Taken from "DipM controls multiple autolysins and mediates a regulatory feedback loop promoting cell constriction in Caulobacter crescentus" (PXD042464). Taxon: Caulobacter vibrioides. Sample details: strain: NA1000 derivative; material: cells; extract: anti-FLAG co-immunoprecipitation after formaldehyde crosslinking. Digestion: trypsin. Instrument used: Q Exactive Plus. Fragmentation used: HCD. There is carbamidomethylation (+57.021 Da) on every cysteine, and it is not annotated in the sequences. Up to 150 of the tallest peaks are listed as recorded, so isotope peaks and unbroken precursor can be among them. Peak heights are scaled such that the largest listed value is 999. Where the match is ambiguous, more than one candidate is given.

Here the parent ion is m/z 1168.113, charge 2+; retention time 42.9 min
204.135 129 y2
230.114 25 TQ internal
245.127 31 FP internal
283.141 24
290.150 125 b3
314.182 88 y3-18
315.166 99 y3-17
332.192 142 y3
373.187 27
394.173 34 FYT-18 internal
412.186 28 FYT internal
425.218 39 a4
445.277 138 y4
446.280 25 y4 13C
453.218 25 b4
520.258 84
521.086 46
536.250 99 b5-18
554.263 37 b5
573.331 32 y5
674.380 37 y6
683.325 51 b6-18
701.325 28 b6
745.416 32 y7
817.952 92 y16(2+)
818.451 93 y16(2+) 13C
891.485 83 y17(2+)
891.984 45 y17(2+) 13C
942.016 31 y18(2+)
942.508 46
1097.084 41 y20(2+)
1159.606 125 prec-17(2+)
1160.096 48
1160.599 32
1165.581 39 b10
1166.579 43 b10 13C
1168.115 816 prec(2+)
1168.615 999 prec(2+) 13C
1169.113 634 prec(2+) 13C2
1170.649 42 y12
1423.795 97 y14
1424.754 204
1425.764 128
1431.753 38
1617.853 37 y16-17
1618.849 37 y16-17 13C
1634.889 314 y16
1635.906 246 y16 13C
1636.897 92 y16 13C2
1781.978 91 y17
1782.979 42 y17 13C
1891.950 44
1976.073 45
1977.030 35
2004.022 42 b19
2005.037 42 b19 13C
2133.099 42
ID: AAFYTFPNPRPGVATATQLQGK
ID confidence: confident
Runners-up: nothing close
Explained intensity: 86%; Cleavages seen: 13 of 21